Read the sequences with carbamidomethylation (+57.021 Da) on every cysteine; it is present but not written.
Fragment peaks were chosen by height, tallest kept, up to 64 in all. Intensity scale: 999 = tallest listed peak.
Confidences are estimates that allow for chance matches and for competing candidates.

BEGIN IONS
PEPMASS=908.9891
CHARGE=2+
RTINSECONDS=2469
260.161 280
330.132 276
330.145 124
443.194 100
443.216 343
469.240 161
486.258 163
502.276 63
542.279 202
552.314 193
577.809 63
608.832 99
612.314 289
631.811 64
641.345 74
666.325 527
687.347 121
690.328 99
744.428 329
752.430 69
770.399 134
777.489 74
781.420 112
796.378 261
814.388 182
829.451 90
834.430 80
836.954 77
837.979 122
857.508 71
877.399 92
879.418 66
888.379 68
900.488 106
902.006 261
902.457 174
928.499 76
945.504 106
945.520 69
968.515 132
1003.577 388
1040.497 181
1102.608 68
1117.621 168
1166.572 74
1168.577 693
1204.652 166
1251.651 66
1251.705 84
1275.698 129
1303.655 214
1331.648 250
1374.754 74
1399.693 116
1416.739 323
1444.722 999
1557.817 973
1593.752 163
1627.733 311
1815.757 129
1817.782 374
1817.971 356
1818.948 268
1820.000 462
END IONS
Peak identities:
260.16 y_2
777.49 y_6
1003.58 y_8
1117.62 y_9
1204.65 y_10
1275.70 y_11
1374.75 y_12
744.43 y_13++
330.13 b_3
443.22 b_4
542.28 b_5
814.39 b_8
1040.50 b_10
1168.58 b_11
1331.65 b_12
666.33 b_12++
1444.72 b_13
1557.82 b_14
796.38 b_8-H2O
770.40 b_14-H2O++
1303.66 a_12
1416.74 a_13
900.49 p-NH3++
469.24 internal-NPEK
Best match: AEEIVASNPEKYLLLQ
Confidence in the match: near certain
Modifications: none
Elemental formula: C82H133N19O27
Mass error: +1.0 ppm
Cleavages seen: 11 of 15
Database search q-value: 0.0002
Protein: Cysteine synthase A (cysK, P0ABK6)
Species: Escherichia coli
Peptide ends: one end was not made by the enzyme
Order not shown by the fragments: A1-E3, P9-E10, L15-Q16

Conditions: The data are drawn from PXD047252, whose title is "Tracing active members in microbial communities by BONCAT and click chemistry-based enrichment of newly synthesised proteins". Species listed for the study: Saccharomyces cerevisiae and Escherichia coli str. K-12 substr. W3110. Sample details: extract: newly synthesised protein eluate (amino acid-blocked streptavidin beads). Protease used: trypsin. Data were collected on Bruker Daltonics timsTOF series.